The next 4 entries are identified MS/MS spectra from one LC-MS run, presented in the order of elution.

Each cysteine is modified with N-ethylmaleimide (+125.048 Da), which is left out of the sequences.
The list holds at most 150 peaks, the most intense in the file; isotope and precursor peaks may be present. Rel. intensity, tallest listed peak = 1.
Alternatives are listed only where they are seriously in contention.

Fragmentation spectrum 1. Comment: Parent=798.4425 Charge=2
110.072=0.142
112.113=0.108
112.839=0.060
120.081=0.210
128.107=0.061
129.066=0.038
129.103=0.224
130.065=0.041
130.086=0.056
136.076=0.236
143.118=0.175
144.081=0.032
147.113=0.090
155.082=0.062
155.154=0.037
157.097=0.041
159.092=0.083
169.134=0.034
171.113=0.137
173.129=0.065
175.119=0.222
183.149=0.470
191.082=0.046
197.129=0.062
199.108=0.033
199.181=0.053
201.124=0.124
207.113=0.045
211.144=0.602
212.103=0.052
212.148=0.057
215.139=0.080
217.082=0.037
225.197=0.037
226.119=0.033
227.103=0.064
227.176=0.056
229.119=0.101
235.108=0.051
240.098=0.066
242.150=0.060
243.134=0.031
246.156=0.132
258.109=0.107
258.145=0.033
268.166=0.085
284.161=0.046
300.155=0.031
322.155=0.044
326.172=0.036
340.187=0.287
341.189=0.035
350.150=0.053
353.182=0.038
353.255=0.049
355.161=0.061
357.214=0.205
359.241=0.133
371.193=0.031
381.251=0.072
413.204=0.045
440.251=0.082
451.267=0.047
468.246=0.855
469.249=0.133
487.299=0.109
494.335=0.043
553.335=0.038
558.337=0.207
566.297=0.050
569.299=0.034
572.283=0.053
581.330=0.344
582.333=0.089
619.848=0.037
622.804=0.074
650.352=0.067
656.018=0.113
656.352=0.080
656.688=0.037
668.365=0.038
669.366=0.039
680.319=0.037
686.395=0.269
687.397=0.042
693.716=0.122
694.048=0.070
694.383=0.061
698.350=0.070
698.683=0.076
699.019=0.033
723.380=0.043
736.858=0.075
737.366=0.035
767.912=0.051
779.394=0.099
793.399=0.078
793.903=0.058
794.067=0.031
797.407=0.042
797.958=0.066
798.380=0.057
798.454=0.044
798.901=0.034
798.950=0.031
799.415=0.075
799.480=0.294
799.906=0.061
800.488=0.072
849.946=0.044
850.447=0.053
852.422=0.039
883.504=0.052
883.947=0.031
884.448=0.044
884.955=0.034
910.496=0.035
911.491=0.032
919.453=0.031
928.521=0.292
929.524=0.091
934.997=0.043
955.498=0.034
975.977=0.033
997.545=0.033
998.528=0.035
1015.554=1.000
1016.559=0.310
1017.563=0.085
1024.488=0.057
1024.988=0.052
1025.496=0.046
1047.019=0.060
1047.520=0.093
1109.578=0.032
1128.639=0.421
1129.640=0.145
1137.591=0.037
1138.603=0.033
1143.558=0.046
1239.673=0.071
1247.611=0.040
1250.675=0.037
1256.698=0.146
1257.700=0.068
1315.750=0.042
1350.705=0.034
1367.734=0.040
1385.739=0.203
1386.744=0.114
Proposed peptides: {"[Delta:H(2)C(2)]-LAEQLSELQAQLAR": "85%"}
Protein: Protein lava lamp (lva, Q8MSS1) | Residues the ladder does not order: L1-A2, E7-L8
Labelled peaks: 112.113: a1 | 173.129: internal-LS-28 | 175.119: y1 | 183.149: a2 | 201.124: internal-LS | 211.144: b2 | 212.148: b2 isotope | 215.139: internal-EL-28 | 217.082: internal-SE | 240.098: internal-EQ-18 | 242.150: internal-QL | 243.134: internal-EL | 246.156: y2 | 258.109: internal-EQ | 340.187: b3 | 341.189: b3 isotope | 353.182: internal-EQL-18 | 359.241: y3 | 371.193: internal-EQL | 440.251: a4 | 468.246: b4 | 469.249: b4 isotope | 487.299: y4 | 553.335: a5 | 558.337: y5 | 581.330: b5 | 582.333: b5 isotope | 619.848: y11-18(2+) | 650.352: b6-18 | 668.365: b6 | 669.366: y6-17 | 686.395: y6 | 687.397: y6 isotope | 779.394: b7-18 | 910.496: b8 | 911.491: b8 isotope | 928.521: y8 | 929.524: y8 isotope | 997.545: y9-18 | 998.528: y9-17 | 1015.554: y9 | 1016.559: y9 isotope | 1017.563: y9 2nd isotope | 1109.578: b10 | 1128.639: y10 | 1129.640: y10 isotope | 1239.673: y11-17 | 1256.698: y11 | 1257.700: y11 isotope | 1367.734: y12-18 | 1385.739: y12 | 1386.744: y12 isotope

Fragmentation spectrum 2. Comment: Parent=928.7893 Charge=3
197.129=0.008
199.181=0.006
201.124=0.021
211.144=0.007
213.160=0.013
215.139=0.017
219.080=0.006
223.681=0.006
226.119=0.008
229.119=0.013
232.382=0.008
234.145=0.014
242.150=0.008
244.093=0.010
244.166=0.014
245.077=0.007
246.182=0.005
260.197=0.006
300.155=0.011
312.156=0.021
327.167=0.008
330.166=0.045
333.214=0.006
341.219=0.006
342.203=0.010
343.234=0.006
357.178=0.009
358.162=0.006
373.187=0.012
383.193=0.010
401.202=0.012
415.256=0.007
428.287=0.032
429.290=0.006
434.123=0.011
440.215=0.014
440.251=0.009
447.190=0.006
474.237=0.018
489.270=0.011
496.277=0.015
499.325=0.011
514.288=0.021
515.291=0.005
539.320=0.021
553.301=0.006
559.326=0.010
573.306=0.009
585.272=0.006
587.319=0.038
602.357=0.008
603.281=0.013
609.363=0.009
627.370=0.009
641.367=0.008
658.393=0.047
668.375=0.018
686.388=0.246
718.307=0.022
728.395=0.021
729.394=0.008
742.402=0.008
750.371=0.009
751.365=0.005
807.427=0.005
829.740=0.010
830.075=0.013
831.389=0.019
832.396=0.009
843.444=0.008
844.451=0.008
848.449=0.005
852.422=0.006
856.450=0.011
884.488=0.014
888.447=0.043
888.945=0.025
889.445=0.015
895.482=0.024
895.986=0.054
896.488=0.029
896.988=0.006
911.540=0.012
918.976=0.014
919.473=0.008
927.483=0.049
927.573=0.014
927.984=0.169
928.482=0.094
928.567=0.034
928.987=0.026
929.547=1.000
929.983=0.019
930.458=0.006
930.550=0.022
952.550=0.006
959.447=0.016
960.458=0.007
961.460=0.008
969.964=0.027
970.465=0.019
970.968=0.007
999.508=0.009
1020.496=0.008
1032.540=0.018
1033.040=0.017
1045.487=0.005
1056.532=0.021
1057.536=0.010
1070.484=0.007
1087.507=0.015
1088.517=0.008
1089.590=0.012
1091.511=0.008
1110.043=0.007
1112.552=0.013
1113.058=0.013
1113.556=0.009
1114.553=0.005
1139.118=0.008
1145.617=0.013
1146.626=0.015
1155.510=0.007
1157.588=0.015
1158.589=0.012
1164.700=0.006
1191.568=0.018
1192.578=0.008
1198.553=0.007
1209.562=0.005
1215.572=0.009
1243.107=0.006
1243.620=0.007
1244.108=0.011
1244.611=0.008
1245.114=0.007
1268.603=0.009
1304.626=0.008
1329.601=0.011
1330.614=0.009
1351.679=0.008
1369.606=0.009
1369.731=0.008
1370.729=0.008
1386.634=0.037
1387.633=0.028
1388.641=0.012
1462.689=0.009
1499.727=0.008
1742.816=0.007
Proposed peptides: {"TLDIALDTPVDQLGNQQQLDECVK with an M+3 precursor": "85%"}
Protein: Nucleolar pre-ribosomal-associated protein 1 (Dmel\CG12499, Q9VD07) | Residues the ladder does not order: T1-L2, I4-A5, P9-V10, D11-Q12, V23-K24
Labelled peaks: 197.129: b2-18 | 215.139: b2 | 246.182: y2 | 300.155: internal-DIA | 312.156: b3-18 | 330.166: b3 | 342.203: internal-LDI | 357.178: internal-DQL | 358.162: internal-LDE | 401.202: internal-ALDT | 440.215: internal-PVDQ | 474.237: y3 | 496.277: b5-18 | 514.288: b5 | 515.291: b5 isotope | 553.301: internal-PVDQL | 585.272: y4-18 | 603.281: y4 | 609.363: b6-18 | 627.370: b6 | 718.307: y5 | 742.402: b7 | 750.371: y12(2+) | 831.389: y6 | 832.396: y6 isotope | 843.444: b8 | 844.451: b8 isotope | 959.447: y7 | 960.458: y7 isotope | 961.460: y16-17(2+) | 969.964: y16(2+) | 970.465: y16(2+) isotope | 970.968: y16(2+) 2nd isotope | 1020.496: y17(2+) | 1070.484: y8-17 | 1087.507: y8 | 1088.517: y8 isotope | 1198.553: y9-17 | 1215.572: y9 | 1329.601: y10 | 1330.614: y10 isotope | 1369.606: y11-17 | 1386.634: y11 | 1387.633: y11 isotope | 1388.641: y11 2nd isotope | 1499.727: y12 | 1742.816: y14

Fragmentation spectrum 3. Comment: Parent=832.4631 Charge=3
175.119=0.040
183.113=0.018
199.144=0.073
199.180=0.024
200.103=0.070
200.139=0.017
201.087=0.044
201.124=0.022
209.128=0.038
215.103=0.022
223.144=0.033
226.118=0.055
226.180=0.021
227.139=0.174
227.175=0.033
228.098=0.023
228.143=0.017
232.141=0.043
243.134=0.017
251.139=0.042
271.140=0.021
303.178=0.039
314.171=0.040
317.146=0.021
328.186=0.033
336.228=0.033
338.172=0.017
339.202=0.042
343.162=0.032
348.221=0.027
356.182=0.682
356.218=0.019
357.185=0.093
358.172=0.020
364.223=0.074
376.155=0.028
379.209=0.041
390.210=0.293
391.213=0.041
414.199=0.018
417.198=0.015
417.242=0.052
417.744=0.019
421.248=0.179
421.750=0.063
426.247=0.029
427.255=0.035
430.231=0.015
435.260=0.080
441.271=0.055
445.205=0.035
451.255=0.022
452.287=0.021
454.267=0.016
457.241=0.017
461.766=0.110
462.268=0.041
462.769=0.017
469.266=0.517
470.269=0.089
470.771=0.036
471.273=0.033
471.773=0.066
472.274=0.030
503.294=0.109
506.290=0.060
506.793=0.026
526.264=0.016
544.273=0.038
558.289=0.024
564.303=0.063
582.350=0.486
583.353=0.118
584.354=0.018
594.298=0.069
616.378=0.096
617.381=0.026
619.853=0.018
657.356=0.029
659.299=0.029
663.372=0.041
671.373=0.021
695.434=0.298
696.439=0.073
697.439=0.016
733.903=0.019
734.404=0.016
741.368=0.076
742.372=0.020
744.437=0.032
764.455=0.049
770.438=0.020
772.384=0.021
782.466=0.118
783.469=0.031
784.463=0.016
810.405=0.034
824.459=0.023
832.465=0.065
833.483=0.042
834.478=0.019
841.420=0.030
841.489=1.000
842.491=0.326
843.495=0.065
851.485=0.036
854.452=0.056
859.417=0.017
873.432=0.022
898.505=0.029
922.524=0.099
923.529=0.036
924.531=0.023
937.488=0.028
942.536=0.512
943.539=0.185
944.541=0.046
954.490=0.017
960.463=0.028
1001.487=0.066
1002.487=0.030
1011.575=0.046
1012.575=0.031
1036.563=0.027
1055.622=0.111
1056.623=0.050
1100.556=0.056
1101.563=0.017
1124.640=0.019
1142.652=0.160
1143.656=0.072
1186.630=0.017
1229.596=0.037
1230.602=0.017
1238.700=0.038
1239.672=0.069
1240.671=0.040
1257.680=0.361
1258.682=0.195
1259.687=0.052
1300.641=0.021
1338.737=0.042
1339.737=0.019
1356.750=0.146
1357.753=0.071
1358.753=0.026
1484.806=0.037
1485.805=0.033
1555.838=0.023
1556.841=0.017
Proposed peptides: {"[Acetyl]-IAEILLSSAAQVDSLTPQLISAGR": "90%"}
Protein: Vinculin (Vinc, O46037) | Residues the ladder does not order: I1-A2, S8-A9
Labelled peaks: 175.119: y1 | 183.113: internal-LS-18 | 199.144: a2 | 199.180: internal-IL-28 | 200.103: internal-AQ | 201.087: internal-AE | 201.124: internal-LS | 209.128: b2-18 | 215.103: internal-VD | 226.118: internal-PQ | 227.139: b2 | 227.175: internal-IL | 228.143: b2 isotope | 232.141: y2 | 243.134: internal-EI | 271.140: internal-AAQ | 303.178: y3 | 314.171: internal-AEI | 317.146: internal-SSAA | 328.186: a3 | 338.172: b3-18 | 339.202: internal-PQL | 343.162: internal-QVD | 356.182: b3 | 356.218: internal-EIL | 357.185: b3 isotope | 358.172: internal-SAAQ | 390.210: y4 | 391.213: y4 isotope | 414.199: internal-AQVD | 417.198: internal-DSLT | 421.248: y8(2+) | 421.750: y8(2+) isotope | 427.255: internal-AEIL | 441.271: a4 | 451.255: b4-18 | 452.287: internal-PQLI | 469.266: b4 | 470.269: b4 isotope | 471.273: b4 2nd isotope | 471.773: y9(2+) | 472.274: y9(2+) isotope | 503.294: y5 | 582.350: b5 | 583.353: b5 isotope | 584.354: b5 2nd isotope | 616.378: y6 | 617.381: y6 isotope | 695.434: b6 | 696.439: b6 isotope | 697.439: b6 2nd isotope | 733.903: y14-18(2+) | 734.404: y14-18(2+) isotope | 744.437: y7 | 764.455: b7-18 | 782.466: b7 | 783.469: b7 isotope | 824.459: y8-17 | 832.465: parent(3+) | 841.489: y8 | 842.491: y8 isotope | 843.495: y8 2nd isotope | 851.485: b8-18 | 922.524: b9-18 | 923.529: b9-18 isotope | 924.531: b9-18 2nd isotope | 942.536: y9 | 943.539: y9 isotope | 944.541: y9 2nd isotope | 1011.575: b10 | 1012.575: b10 isotope | 1055.622: y10 | 1056.623: y10 isotope | 1124.640: y11-18 | 1142.652: y11 | 1143.656: y11 isotope | 1238.700: b12 | 1239.672: y12-18 | 1240.671: y12-18 isotope | 1257.680: y12 | 1258.682: y12 isotope | 1259.687: y12 2nd isotope | 1338.737: y13-18 | 1339.737: y13-18 isotope | 1356.750: y13 | 1357.753: y13 isotope | 1358.753: y13 2nd isotope | 1484.806: y14 | 1485.805: y14 isotope | 1555.838: y15 | 1556.841: y15 isotope

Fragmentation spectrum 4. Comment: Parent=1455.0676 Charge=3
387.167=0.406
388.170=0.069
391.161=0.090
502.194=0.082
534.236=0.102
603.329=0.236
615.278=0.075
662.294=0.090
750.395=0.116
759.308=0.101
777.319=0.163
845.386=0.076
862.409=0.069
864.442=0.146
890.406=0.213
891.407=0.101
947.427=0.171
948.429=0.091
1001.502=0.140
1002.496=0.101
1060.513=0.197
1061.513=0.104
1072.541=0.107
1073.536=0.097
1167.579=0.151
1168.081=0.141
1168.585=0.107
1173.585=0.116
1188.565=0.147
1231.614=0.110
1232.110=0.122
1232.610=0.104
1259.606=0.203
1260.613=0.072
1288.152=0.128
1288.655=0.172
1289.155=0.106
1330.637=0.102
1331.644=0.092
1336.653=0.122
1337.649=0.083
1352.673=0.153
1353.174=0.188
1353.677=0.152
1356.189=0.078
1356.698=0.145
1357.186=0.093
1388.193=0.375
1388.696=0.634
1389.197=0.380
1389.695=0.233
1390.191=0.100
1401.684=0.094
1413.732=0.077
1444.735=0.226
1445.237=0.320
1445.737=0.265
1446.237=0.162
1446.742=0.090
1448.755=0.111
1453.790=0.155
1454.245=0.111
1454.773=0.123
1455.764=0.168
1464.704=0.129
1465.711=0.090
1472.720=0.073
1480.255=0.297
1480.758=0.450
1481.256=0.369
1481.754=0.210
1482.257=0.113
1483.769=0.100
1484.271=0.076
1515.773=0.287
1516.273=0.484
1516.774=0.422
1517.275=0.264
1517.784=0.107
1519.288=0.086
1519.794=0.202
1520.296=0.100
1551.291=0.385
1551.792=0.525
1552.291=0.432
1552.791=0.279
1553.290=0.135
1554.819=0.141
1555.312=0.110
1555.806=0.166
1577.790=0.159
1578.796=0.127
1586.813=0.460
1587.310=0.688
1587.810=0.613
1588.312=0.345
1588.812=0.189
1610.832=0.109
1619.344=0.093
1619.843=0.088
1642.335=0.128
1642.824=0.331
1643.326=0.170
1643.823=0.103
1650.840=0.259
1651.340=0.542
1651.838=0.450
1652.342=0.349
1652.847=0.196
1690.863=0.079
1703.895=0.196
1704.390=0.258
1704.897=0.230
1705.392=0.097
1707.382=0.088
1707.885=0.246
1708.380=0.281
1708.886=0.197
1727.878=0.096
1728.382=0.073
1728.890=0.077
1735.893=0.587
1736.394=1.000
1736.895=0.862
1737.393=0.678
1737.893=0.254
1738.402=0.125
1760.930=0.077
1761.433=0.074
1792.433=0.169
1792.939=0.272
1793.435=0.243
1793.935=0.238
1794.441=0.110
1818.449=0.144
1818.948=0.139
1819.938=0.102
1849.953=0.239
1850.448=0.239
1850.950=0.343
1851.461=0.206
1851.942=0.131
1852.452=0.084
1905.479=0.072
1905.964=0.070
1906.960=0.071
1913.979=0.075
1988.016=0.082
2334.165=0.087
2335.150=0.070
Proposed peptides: {"AWEFQDLGLQAAAAIAEIQGDETLQILQYTAHNFPM[Oxidation]LAR with an M+3 precursor": "98%"}
Protein: UDP-glucose:glycoprotein glucosyltransferase (Uggt, Q09332) | Residues the ladder does not order: A1-E3, G20-Q25, P35-R39
Labelled peaks: 387.167: b3 | 388.170: b3 isotope | 391.161: internal-FQD | 534.236: b4 | 603.329: y5 | 662.294: b5 | 750.395: y6 | 759.308: b6-18 | 777.319: b6 | 862.409: a7 | 864.442: y7 | 890.406: b7 | 891.407: b7 isotope | 947.427: b8 | 948.429: b8 isotope | 1001.502: y8 | 1002.496: y8 isotope | 1060.513: b9 | 1061.513: b9 isotope | 1072.541: y9 | 1073.536: y9 isotope | 1167.579: y20(2+) | 1168.081: y20(2+) isotope | 1168.585: y20(2+) 2nd isotope | 1173.585: y10 | 1188.565: b10 | 1231.614: y21(2+) | 1232.110: y21(2+) isotope | 1232.610: y21(2+) 2nd isotope | 1259.606: b11 | 1260.613: b11 isotope | 1288.152: y22(2+) | 1288.655: y22(2+) isotope | 1289.155: y22(2+) 2nd isotope | 1330.637: b12 | 1331.644: b12 isotope | 1336.653: y11 | 1337.649: y11 isotope | 1352.673: y23(2+) | 1353.174: y23(2+) isotope | 1353.677: y23(2+) 2nd isotope | 1356.189: y24-64(2+) | 1356.698: y24-64(2+) isotope | 1388.193: y24(2+) | 1388.696: y24(2+) isotope | 1389.197: y24(2+) 2nd isotope | 1389.695: y24(2+) 3rd isotope | 1401.684: b13 | 1444.735: y25(2+) | 1445.237: y25(2+) isotope | 1445.737: y25(2+) 2nd isotope | 1446.237: y25(2+) 3rd isotope | 1464.704: y12 | 1465.711: y12 isotope | 1472.720: b14 | 1480.255: y26(2+) | 1480.758: y26(2+) isotope | 1481.256: y26(2+) 2nd isotope | 1481.754: y26(2+) 3rd isotope | 1483.769: y27-64(2+) | 1484.271: y27-64(2+) isotope | 1515.773: y27(2+) | 1516.273: y27(2+) isotope | 1516.774: y27(2+) 2nd isotope | 1517.275: y27(2+) 3rd isotope | 1519.288: y28-64(2+) | 1519.794: y28-64(2+) isotope | 1520.296: y28-64(2+) 2nd isotope | 1551.291: y28(2+) | 1551.792: y28(2+) isotope | 1552.291: y28(2+) 2nd isotope | 1552.791: y28(2+) 3rd isotope | 1554.819: y29-64(2+) | 1555.312: y29-64(2+) isotope | 1555.806: y29-64(2+) 2nd isotope | 1577.790: y13 | 1578.796: y13 isotope | 1586.813: y29(2+) | 1587.310: y29(2+) isotope | 1587.810: y29(2+) 2nd isotope | 1588.312: y29(2+) 3rd isotope | 1642.335: y30-17(2+) | 1642.824: y30-17(2+) isotope | 1643.326: y30-17(2+) 2nd isotope | 1643.823: y30-17(2+) 3rd isotope | 1650.840: y30(2+) | 1651.340: y30(2+) isotope | 1651.838: y30(2+) 2nd isotope | 1652.342: y30(2+) 3rd isotope | 1690.863: y14 | 1703.895: y32-64(2+) | 1704.390: y32-64(2+) isotope | 1704.897: y32-64(2+) 2nd isotope | 1705.392: y32-64(2+) 3rd isotope | 1707.382: y31(2+) | 1707.885: y31(2+) isotope | 1708.380: y31(2+) 2nd isotope | 1708.886: y31(2+) 3rd isotope | 1735.893: y32(2+) | 1736.394: y32(2+) isotope | 1736.895: y32(2+) 2nd isotope | 1737.393: y32(2+) 3rd isotope | 1792.433: y33(2+) | 1792.939: y33(2+) isotope | 1793.435: y33(2+) 2nd isotope | 1793.935: y33(2+) 3rd isotope | 1849.953: y34(2+) | 1850.448: y34(2+) isotope | 1850.950: y34(2+) 2nd isotope | 1851.461: y34(2+) 3rd isotope | 1905.479: y35-17(2+) | 1913.979: y35(2+) | 2334.165: y20 | 2335.150: y20 isotope

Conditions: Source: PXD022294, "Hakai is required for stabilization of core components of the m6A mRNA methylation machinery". The origin of the sample is Drosophila melanogaster. Sample conditions: strain: S2R+; material: cells; genotype: control knockdown (lacZ dsRNA). Digest: trypsin. Fragmentation: HCD; instrument: Q Exactive Plus.